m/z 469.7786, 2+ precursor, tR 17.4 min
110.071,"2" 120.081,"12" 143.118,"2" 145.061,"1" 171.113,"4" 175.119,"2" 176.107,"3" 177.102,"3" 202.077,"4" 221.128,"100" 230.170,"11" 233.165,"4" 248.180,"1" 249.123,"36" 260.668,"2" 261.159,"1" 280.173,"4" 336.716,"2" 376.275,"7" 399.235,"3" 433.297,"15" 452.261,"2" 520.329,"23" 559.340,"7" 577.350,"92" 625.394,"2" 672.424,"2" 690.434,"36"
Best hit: TFIGSGK(+229.16), very strong, 99%
Modifications: a TMT 6/10/11-plex tag on K7
Elemental formula: C40[13C]4H72N9[15N]O12
Calculated monoisotopic mass: 937.5436 Da
Share of listed intensity explained: 94%
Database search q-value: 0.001
Neutral mass: 937.543 Da
Residues the ladder does not order: T1-F2
Peak identities:
110.071,"2" [unassigned] 120.081,"12" [imm F] 143.118,"2" [int IG-CO] 145.061,"1" [int GS] 171.113,"4" [int IG] 175.119,"2" [unassigned] 176.107,"3" [unassigned] 177.102,"3" [unassigned] 202.077,"4" [unassigned] 221.128,"100" [a2] 230.170,"11" [tag ion] 233.165,"4" [int FI-CO] 248.180,"1" [unassigned] 249.123,"36" [b2] 260.668,"2" [unassigned] 261.159,"1" [int FI] 280.173,"4" [y4-H2O(2+)] 336.716,"2" [y5-H2O(2+)] 376.275,"7" [y1] 399.235,"3" [unassigned] 433.297,"15" [y2] 452.261,"2" [unassigned] 520.329,"23" [y3] 559.340,"7" [y4-H2O] 577.350,"92" [y4] 625.394,"2" [unassigned] 672.424,"2" [y5-H2O] 690.434,"36" [y5]

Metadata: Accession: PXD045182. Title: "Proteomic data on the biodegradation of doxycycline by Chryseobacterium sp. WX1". This sample is of Chryseobacterium sp. P567 origin. Conditions of this sample: strain: WX1; material: cells; time: 24 h; medium: doxycycline degradation medium. The digest was prepared with trypsin. Setup: Orbitrap Exploris 480, HCD.